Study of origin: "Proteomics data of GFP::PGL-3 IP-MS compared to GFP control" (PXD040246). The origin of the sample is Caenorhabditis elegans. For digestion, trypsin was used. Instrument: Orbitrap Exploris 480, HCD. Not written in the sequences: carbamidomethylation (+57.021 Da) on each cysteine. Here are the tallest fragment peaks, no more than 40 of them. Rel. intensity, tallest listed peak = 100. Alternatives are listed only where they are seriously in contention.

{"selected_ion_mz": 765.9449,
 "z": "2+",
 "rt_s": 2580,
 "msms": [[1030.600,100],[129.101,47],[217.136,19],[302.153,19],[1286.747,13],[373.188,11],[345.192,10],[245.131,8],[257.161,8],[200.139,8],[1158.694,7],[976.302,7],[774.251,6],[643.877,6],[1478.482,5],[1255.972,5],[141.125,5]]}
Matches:
1) MIGAKPLYVALAQR, probability 0.90
Modified residues: none
Mass error: +0.0 ppm
Matched intensity: 73%
Backbone bonds with an ion: 4 of 13
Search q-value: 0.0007
Organism: Caenorhabditis elegans
Measured neutral mass: 1529.875 Da
Peak annotations:
| m/z | ion |
|---|---|
| 200.139 | AK internal |
| 217.136 | a2 |
| 245.131 | b2 |
| 257.161 | GAK internal |
| 302.153 | b3 |
| 345.192 | a4 |
| 373.188 | b4 |
| 643.877 | y12++ |
| 1030.600 | y9 |
| 1158.694 | y10 |
| 1286.747 | y12 |